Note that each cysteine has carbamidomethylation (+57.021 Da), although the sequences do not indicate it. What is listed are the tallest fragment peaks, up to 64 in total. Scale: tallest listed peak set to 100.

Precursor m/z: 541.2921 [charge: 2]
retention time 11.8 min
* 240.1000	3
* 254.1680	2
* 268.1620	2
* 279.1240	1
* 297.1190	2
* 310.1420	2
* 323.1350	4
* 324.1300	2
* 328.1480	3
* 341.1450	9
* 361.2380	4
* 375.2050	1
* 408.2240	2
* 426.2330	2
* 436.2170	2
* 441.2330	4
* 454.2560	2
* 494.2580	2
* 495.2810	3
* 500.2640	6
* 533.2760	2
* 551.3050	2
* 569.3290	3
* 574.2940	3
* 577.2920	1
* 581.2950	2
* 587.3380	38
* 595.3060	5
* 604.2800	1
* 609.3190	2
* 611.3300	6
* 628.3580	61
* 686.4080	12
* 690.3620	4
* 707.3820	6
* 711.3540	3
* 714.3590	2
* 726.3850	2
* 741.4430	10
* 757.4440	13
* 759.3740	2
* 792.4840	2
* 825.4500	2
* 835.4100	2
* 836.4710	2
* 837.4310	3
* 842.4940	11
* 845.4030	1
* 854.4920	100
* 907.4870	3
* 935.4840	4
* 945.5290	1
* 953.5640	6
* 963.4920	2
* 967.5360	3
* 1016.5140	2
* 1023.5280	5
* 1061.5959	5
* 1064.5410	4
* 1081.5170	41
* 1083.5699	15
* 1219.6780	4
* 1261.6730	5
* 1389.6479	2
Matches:
1) (pyro)-QQTLPRPMK, probability 0.99
Modifications: cyclisation to pyroglutamate on the N-terminus
Share of listed intensity explained: 26%
Backbone bonds with an ion: 5 of 8
Protein match: Protein bassoon (Bsn, O88737)
Species: Mus musculus
Measured neutral mass: 1080.570 Da
Explained peaks:
240.10,b2
323.14,b3-H2O
341.15,b3
375.21,y3
436.22,b4-H2O
533.28,b5-H2O
611.33,y5-NH3
628.36,y5
690.36,b6-NH3
707.38,b6
741.44,y6
842.49,y7
935.48,b8
Further peaks fit a co-eluting peptide: KVPAVPETLK, charge 2, m/z 541.34; its peaks: y5 587.34, y6 686.41, y7 757.44, y8 854.49, y9 953.56

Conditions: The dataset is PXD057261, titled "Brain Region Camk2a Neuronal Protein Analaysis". The sample under study is from Mus musculus. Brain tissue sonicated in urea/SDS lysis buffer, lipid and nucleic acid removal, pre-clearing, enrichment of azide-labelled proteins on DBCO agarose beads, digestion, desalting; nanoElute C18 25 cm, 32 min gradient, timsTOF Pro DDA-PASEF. Sample conditions: extract: BONCAT-labelled protein enrichment (DBCO beads). Protease: trypsin. The mass spectrometer used for acquisition was timsTOF Pro.